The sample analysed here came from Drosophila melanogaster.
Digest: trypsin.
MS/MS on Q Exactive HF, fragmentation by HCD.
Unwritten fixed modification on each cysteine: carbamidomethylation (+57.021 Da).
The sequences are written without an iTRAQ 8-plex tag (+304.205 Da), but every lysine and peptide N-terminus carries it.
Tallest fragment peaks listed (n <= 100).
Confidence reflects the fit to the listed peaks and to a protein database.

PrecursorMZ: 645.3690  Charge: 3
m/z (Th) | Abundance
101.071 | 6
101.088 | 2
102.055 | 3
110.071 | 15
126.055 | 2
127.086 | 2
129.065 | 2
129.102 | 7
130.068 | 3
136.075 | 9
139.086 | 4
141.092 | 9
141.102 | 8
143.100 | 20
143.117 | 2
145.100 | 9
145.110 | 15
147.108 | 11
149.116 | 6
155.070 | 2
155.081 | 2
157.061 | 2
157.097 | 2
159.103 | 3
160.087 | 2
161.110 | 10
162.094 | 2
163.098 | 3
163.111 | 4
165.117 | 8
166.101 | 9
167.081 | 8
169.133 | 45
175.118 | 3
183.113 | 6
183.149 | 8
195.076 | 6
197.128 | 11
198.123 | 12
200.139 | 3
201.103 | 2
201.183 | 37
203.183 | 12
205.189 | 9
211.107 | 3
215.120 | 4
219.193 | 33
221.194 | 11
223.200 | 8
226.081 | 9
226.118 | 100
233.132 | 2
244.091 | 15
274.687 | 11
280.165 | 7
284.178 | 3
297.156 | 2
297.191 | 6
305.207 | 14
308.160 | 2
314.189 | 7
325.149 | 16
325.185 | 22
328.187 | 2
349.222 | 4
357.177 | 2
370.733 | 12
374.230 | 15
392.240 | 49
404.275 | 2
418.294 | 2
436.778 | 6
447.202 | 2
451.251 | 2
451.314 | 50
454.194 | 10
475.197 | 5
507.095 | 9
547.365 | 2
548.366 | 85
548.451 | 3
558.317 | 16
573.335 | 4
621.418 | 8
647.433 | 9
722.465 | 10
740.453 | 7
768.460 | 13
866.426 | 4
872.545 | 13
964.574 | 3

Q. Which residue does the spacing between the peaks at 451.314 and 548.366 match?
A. Delta = 97.052; match: proline (P) (residue mass 97.053).

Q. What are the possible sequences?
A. SPS[+79.9663]PIPVPQVPK [99%]

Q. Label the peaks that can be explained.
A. 548.37 -> y2, 451.31 -> y1, 392.24 -> b1, 325.19 -> int VPQ, 558.32 -> b3-H3PO4, 872.55 -> y5, 274.69 -> y2++, 647.43 -> y3, 101.07 -> immonium Q, 436.78 -> y5++, 866.43 -> b5, 964.57 -> b7-H3PO4

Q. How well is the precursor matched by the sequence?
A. m/z (calc) = 645.3706; error = -2.5 ppm.

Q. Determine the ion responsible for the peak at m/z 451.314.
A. m/z 451.314 is y1: the last residue (K), charge 1+.